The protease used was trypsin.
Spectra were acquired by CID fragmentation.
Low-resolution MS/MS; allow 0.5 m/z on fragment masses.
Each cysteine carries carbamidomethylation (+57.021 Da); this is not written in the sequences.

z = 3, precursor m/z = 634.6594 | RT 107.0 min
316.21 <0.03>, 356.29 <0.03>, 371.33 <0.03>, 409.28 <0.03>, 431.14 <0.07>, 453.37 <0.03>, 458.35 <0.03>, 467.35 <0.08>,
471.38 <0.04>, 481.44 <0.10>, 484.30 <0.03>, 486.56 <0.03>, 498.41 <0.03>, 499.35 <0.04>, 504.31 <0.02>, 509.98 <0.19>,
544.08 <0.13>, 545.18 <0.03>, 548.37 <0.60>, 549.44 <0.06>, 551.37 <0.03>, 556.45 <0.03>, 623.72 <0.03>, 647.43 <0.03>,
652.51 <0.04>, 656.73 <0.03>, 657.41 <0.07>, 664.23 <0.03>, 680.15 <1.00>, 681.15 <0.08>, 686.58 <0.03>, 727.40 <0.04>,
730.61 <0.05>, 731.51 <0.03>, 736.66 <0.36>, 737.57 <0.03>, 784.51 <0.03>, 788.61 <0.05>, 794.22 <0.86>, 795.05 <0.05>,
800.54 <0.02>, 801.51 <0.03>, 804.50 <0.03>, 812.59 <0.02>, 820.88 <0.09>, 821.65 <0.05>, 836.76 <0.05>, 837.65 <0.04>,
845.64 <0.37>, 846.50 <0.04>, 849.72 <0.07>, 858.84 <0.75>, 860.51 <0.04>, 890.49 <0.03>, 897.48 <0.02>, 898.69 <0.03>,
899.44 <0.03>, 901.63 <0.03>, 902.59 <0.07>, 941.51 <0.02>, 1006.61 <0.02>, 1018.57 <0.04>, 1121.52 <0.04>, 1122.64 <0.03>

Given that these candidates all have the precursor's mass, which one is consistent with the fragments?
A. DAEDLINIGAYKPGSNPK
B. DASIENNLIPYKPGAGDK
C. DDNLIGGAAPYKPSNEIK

(A)

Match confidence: 99%
Peaks accounted for: b3 (316.21); b4 (431.14); y9²⁺ (481.44); y5-H2O (484.30); y10²⁺ (509.98); b5 (544.08); b5 iso1 (545.18); b6 (657.41); y13²⁺ (680.15); y7 (727.40); y14²⁺ (736.66); y15²⁺ (794.22); b16-H2O²⁺ (820.88); y16²⁺ (858.84); y8 (890.49); b9 (941.51); y10 (1018.57)